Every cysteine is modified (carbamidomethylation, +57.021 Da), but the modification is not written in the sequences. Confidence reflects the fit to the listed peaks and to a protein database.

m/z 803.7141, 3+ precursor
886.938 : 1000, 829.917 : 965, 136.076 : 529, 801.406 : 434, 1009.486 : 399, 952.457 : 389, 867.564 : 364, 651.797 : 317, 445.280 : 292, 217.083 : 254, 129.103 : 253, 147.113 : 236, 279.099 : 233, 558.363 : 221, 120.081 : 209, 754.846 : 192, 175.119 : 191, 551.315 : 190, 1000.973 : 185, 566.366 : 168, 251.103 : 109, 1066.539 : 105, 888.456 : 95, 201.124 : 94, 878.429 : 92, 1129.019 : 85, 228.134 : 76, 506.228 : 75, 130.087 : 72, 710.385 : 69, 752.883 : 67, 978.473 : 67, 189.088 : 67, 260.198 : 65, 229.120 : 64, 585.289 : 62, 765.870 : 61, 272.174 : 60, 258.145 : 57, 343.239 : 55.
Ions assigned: 175.12 [y(1) +R] | 272.17 [y(2) +P] | 551.32 [y(9)^2] | 752.88 [y(13)^2] | 801.41 [y(14)^2 +P] | 829.92 [y(15)^2 +G] | 886.94 [y(16)^2 +N] | 952.46 [y(17)^2 +M] | 1009.49 [y(18)^2 +N] | 279.10 [b(2) +YD] | 506.23 [b(4) +LN] | 878.43 [y(16)-NH3^2] | 1000.97 [y(18)-NH3^2] | 251.10 [a(2)] | 201.12 [int. DL-CO] | 228.13 [int. LN] | 229.12 [int. DL] | 120.08 [immonium F] | 136.08 [immonium Y]
Candidate: YDLNMNGPSNSDFTNPLTRPR
Est. probability: 99%
Modifications: none; Elemental formula: C102H157N31O35S; Mass error: +1.1 ppm; Explained intensity: 63%; Cleavages seen: 10 of 20; Stretches of unproven order: Y1-D2, S9-D12, F13-R19

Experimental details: The sample was prepared from Homo sapiens. Note that fragmentation was by HCD.